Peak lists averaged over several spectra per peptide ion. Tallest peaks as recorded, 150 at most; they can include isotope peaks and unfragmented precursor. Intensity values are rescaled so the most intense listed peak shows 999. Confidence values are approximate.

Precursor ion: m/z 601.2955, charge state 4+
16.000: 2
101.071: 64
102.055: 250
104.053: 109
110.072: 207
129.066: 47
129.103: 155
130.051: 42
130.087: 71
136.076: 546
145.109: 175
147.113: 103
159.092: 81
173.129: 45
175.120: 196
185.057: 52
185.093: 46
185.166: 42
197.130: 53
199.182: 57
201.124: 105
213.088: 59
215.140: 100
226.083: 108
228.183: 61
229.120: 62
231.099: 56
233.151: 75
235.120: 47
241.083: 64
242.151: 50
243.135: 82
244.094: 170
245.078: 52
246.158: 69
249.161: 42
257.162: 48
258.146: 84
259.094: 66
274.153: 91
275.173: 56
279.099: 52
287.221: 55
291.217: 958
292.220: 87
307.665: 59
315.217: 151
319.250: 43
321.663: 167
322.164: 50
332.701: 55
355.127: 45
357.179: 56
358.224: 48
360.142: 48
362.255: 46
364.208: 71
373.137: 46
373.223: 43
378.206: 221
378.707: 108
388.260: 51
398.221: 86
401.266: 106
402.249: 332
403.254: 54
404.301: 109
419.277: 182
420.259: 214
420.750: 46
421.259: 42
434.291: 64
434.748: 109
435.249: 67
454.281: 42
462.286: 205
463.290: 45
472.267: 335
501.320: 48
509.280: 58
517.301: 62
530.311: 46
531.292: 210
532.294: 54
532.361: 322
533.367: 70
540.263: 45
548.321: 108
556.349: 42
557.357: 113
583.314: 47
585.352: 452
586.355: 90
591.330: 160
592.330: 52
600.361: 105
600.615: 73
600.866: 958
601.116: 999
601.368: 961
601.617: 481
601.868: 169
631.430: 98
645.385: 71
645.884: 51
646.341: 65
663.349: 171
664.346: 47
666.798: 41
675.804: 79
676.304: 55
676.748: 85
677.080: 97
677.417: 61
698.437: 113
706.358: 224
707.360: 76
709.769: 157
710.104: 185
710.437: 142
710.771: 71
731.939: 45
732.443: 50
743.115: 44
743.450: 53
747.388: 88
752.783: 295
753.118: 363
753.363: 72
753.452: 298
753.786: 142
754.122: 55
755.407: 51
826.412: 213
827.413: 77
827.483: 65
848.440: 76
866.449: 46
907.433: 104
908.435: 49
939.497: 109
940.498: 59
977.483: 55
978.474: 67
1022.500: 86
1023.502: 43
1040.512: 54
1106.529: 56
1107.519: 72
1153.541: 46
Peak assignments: 291.217 = y1, 136.076 = Y immonium, 402.249 = y2-H2O, 102.055 = E immonium, 706.358 = b5, 420.259 = y2, 826.412 = y5, 531.292 = y3-NH3, 462.286 = b3, 145.109 = cleaved tag, 663.349 = y4, 591.330 = b4, 315.217 = b2, 939.497 = y6, 548.321 = y3, 907.433 = b8, 292.220 = y1 M+1, 827.413 = y5 M+1, 707.360 = b5 M+1, 1107.519 = b10, 978.474 = b9, 434.291 = a3, 101.071 = Q immonium, 940.498 = y6 M+1, 357.179 = NEI internal, 287.221 = a2, 532.294 = y3-NH3 M+1, 403.254 = y2-H2O M+1, 592.330 = b4 M+1, 908.435 = b8 M+1, 664.346 = y4 M+1, 373.137 = ENE internal, 530.311 = y3-H2O, 355.127 = ENE-H2O internal, 463.290 = b3 M+1, 421.259 = y2 M+1
Candidate: (+144.10)-GIFEDSGGAENEIIYDQEK(+144.10) [confident, 99%]
Formula: C99[13C]6H160N24[15N]2O38; Monoisotopic mass: 2401.1529 Da; Explained intensity: 28%

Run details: The sample originates from Plasmodium falciparum. Fragmentation: HCD.